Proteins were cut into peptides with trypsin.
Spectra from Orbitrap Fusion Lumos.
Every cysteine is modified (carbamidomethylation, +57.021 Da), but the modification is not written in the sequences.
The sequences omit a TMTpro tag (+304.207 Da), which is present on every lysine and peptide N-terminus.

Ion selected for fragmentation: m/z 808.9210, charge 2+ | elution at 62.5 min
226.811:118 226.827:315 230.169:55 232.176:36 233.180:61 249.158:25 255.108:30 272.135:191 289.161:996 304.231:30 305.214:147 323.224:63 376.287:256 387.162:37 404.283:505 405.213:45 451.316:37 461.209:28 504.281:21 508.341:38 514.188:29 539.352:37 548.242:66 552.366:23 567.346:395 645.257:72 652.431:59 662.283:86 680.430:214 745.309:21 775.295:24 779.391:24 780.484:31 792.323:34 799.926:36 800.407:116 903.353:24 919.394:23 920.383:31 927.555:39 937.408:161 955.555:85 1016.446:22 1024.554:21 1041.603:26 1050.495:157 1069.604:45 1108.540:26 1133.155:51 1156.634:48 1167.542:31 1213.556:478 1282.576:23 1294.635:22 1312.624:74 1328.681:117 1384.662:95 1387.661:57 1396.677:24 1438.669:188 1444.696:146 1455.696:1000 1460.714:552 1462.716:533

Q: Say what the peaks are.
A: 289.161 = y2 +NR, 461.209 = y4 +GD, 548.242 = y5 +S, 662.283 = y6 +N, 937.408 = y8 +QF, 1050.495 = y9 +I, 1213.556 = y10 +Y, 404.283 = b1 +V, 567.346 = b2 +Y, 680.430 = b3 +I, 955.555 = b5 +QF, 1069.604 = b6 +N, 1156.634 = b7 +S, 1328.681 = b9 +GD, 272.135 = y2-NH3, 387.162 = y3-NH3, 645.257 = y6-NH3, 792.323 = y7-NH3, 919.394 = y8-H2O, 920.383 = y8-NH3, 376.287 = a1, 539.352 = a2, 652.431 = a3, 1041.603 = a6, 800.407 = precursor-NH3++, 405.213 = int YIQ, 305.214 = tag ion

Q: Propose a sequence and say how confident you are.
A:
1) VYIQFNSGDNR, high, 99%

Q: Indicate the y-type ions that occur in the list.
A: y2, y4, y5, y6, y8, y9 and y10.